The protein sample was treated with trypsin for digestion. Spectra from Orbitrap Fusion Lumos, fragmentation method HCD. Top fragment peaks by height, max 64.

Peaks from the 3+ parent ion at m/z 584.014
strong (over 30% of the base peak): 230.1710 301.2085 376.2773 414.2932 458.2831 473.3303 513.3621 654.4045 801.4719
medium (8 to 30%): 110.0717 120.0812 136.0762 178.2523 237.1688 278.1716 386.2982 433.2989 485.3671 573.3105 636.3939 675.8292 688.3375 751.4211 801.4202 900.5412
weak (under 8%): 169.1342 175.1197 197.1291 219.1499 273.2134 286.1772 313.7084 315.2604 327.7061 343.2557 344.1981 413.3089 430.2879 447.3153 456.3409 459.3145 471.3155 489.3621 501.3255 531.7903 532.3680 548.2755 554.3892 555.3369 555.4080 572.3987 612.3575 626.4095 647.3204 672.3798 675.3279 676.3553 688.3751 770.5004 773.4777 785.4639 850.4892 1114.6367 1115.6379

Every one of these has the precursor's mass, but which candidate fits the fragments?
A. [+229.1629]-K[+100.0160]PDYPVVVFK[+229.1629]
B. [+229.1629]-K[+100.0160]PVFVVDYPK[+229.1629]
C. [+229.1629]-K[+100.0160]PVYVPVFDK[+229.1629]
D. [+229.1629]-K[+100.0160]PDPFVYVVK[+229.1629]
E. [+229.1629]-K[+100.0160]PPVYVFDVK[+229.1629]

(B)
b and y ions with a match: 4 for A, 14 for B, 6 for C, 4 for D and 4 for E.

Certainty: 0.90
Explained peaks:
120.0812  Imm-F
136.0762  Imm-Y
169.1342  PV-28 internal
197.1291  PV internal
230.1710  tag ion
237.1688  y2(2+)
278.1716  b2(2+)
327.7061  b3(2+)
344.1981  PVF internal
376.2773  y1
430.2879  a1
458.2831  b1
473.3303  y2
555.3369  b2
626.4095  a3
636.3939  y3
654.4045  b3
751.4211  y4
773.4777  a4
801.4719  b4
850.4892  y5
900.5412  b5
1114.6367  b7